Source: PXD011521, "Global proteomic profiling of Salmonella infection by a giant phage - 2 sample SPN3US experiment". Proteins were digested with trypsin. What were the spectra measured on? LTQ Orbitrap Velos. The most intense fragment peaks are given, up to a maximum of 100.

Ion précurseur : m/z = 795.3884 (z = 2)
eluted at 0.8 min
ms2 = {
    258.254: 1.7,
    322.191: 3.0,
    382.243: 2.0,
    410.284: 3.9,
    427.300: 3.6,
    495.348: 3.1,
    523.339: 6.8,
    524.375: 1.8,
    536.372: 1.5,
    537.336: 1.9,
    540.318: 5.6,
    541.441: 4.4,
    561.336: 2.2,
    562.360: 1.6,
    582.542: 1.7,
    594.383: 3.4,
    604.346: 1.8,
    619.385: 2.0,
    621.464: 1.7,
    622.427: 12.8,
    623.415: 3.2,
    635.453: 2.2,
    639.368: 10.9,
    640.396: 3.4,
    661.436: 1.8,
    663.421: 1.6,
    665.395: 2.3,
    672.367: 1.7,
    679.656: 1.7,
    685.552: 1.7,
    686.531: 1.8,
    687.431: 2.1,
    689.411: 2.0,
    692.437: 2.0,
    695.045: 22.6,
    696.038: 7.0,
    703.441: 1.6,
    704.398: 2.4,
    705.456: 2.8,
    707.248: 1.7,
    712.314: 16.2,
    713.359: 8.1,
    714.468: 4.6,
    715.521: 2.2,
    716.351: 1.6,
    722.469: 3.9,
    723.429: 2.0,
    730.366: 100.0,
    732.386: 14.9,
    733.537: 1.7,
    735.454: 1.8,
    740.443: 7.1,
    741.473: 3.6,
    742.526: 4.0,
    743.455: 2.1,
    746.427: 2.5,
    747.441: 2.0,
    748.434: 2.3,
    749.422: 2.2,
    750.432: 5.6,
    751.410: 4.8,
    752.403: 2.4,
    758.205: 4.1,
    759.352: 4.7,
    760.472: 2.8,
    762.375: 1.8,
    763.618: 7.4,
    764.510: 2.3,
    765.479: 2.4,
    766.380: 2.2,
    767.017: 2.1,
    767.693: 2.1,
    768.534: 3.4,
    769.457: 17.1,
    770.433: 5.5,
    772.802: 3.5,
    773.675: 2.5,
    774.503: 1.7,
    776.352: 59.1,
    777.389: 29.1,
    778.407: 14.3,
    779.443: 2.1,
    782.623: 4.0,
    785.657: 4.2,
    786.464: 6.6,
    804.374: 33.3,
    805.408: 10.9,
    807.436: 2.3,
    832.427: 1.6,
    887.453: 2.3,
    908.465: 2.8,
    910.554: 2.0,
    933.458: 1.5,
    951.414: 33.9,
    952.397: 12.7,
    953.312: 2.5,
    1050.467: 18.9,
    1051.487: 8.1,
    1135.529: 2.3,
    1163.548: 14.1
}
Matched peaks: y(7) 804.37, y(8) +M[+15.9949] 951.41, y(9) +V 1050.47, y(10) +L 1163.55, b(6) 540.32, b(7) +V 639.37, y(9) iso1 1051.49
Proposed peptide: GAANILVM[+15.9949]PNM[+15.9949]EAAR (0.90)
Modifications: oxidation on M8 and oxidation on M11; Elemental formula: C65H112N20O22S2; Theoretical neutral mass: 1588.7701 Da; Cleavages seen: 4 of 14; Observed mass: 1588.762 Da; Order taken from the database: G1-I5, P9-R15